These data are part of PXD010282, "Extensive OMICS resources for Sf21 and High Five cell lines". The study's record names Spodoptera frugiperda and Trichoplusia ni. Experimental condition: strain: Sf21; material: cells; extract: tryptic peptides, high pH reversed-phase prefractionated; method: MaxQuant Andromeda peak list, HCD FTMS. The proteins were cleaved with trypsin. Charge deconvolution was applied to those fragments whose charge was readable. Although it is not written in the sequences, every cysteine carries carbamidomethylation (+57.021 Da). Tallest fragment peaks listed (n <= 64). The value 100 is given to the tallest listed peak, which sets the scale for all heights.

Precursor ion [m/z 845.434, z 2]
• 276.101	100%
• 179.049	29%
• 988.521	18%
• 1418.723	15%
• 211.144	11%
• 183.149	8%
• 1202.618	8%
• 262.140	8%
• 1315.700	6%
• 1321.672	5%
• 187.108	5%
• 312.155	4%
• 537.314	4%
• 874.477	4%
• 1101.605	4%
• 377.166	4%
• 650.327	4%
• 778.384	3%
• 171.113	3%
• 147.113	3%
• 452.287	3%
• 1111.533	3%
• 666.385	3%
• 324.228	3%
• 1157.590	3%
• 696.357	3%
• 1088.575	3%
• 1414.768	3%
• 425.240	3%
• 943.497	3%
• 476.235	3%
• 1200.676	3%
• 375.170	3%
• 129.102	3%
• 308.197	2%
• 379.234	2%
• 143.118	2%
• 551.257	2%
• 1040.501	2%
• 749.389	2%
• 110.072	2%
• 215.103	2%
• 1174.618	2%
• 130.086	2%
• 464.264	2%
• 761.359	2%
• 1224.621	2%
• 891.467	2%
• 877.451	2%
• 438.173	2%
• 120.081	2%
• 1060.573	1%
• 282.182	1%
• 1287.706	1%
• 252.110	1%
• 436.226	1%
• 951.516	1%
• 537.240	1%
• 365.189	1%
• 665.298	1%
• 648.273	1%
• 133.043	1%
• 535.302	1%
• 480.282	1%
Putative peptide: DVPLIQVDAHNIVPC
Conf.: 0.99
Modifications: only the fixed ones; Elemental formula: C74H120N20O23S; Explained intensity: 62%; Backbone bonds with an ion: 10 of 14; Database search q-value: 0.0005; Protein match: Deoxyribodipyrimidine photo-lyase (LOC118282024, A0A9R0ETD8); Organism: Spodoptera frugiperda; Measured neutral mass: 1688.853 Da
Peak labels:
y1 179.049
y2 276.101
y3 375.170
b2 215.103
b3 312.155
b4 425.240
b6 666.385
b9 951.516
b10 1088.575
b11 1202.618
b12 1315.700
b13 1414.768
a2 187.108
a10 1060.573
a11 1174.618
a12 1287.706
PL-CO internal 183.149
PL internal 211.144
HN internal 252.110
PLI internal 324.228
DAHN internal 438.173
PLIQ internal 452.287
HNIV internal 464.264
imm(H) 110.072
imm(C(cam)) 133.043